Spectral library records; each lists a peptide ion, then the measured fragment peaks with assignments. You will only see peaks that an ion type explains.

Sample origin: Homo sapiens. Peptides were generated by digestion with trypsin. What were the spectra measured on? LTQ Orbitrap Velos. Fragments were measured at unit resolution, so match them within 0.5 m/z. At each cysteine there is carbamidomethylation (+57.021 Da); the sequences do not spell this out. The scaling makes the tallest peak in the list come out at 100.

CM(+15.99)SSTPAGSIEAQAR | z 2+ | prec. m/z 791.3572
Masse 308.06 Int. 5 [b2+]; Masse 395.12 Int. 6 [b3+]; Masse 445.19 Int. 7 [y4+]; Masse 565.11 Int. 13 [b5-H2O+]; Masse 574.16 Int. 10 [y5+];
Masse 583.00 Int. 8 [b5+]; Masse 687.27 Int. 9 [y6+]; Masse 711.21 Int. 4 [y14++]; Masse 734.23 Int. 5 [b7-NH3+]; Masse 831.38 Int. 16 [y8+];
Masse 902.29 Int. 4 [y9+]; Masse 999.44 Int. 100 [y10+]; Masse 1000.43 Int. 46 [y10+ iso1]; Masse 1100.50 Int. 12 [y11+]; Masse 1101.43 Int. 8 [y11+ iso1];
Masse 1187.56 Int. 7 [y12+]; Masse 1274.56 Int. 14 [y13+]; Masse 1275.53 Int. 5 [y13+ iso1]
Chance of being right: 99%